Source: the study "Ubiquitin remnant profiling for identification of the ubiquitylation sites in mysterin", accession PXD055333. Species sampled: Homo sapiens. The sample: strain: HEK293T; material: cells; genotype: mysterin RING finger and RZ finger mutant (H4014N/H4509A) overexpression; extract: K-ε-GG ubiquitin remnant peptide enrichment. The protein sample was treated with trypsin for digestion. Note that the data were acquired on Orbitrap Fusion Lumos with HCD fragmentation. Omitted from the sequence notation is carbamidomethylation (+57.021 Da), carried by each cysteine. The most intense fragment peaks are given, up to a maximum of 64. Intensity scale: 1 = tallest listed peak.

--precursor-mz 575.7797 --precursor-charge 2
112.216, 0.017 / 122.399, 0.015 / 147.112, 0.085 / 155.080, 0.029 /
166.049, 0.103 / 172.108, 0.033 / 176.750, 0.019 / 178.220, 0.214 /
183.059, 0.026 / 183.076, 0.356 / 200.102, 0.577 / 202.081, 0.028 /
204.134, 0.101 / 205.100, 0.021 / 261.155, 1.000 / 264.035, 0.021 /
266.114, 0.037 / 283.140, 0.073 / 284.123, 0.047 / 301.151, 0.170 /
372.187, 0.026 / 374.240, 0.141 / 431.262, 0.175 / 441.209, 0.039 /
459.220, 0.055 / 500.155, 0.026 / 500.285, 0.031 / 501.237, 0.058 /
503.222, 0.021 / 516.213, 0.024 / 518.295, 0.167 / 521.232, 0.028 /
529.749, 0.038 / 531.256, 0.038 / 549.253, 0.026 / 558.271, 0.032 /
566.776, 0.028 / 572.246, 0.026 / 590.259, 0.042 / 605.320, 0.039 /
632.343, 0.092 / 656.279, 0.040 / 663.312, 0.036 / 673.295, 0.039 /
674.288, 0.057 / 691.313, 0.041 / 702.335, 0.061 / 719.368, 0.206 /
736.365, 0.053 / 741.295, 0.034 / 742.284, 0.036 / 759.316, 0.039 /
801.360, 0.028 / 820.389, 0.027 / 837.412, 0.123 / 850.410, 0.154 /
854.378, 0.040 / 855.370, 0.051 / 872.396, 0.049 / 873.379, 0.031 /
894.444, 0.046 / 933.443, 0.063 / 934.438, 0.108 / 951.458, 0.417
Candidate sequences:
1. QATASMKDGK(gg) (prob. 0.80)
2. QATASMK(gg)DGK (prob. 0.15)
The doubt is over which residue is modified.
Protein match: D-3-phosphoglycerate dehydrogenase (PHGDH, O43175)
Location: 123-132
Fragment ions (best match): y1 = 261.155 | b2 = 200.102 | y8 = 951.458 | b2-NH3 = 183.076 | b3 = 301.151 | y7 = 850.410 | y8-NH3 = 934.438 | b3-H2O = 283.140 | y8-H2O = 933.443 | b5 = 459.220 | b9-H2O = 872.396 | b3-NH3 = 284.123 | b6 = 590.259 | b5-H2O = 441.209 | a2 = 172.108 | b9-NH3 = 873.379 | parent-H2O(2+) = 566.776 | b6-H2O = 572.246 | b4 = 372.187